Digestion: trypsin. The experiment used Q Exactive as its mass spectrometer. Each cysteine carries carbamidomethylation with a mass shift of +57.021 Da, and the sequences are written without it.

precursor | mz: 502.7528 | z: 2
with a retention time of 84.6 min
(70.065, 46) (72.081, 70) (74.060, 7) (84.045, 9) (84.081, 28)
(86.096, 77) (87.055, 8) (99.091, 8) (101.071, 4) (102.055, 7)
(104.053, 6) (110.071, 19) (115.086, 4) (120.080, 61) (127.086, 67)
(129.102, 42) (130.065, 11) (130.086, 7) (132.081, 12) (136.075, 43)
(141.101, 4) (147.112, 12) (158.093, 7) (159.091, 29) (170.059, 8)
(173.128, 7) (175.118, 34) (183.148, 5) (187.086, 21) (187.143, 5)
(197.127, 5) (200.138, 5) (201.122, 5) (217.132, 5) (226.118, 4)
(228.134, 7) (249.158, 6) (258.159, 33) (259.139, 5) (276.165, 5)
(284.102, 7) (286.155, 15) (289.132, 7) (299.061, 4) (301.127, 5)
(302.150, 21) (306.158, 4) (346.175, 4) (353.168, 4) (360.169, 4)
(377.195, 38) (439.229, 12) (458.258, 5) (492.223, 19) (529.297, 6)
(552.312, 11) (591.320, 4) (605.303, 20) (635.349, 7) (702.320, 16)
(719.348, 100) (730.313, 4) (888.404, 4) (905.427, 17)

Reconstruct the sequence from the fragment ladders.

The uncharged mass of the precursor at m/z 502.7528 (2+) is 1003.491 Da.

y ions in order from the C-terminus, measured from water plus a proton (19.018):
y1 175.118: +156.100 = R
y2 306.158: +131.040 = M
y3 377.195: +71.037 = A
y4 492.223: +115.028 = D
y5 605.303: +113.080 = L/I
y6 719.348: +114.045 = N
y7 905.427: +186.079 = W
The whole peptide (MH+) lies 99.07 above the last y ion, matching V

Result: VWNLDAMR, 1003.491 Da (calculated). The steps do not tell L from I, so the letters chosen there are not shown by the ladders.

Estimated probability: 99%
Fragment ions:
| m/z | ion |
|---|---|
| 719.35 | y6 |
| 86.10 | imm. L/I |
| 72.08 | imm. V |
| 377.20 | y3 |
| 175.12 | y1 |
| 258.16 | a2 |
| 159.09 | imm. W |
| 605.30 | y5 |
| 492.22 | y4 |
| 905.43 | y7 |
| 702.32 | y6-17 |
| 286.16 | b2 |
| 87.06 | imm. N |
| 228.13 | NL internal |
| 158.09 | y1-17 |
| 289.13 | y2-17 |
| 104.05 | imm. M |
| 301.13 | WN internal |
| 200.14 | NL-28 internal |
| 306.16 | y2 |
| 888.40 | y7-17 |
| 360.17 | y3-17 |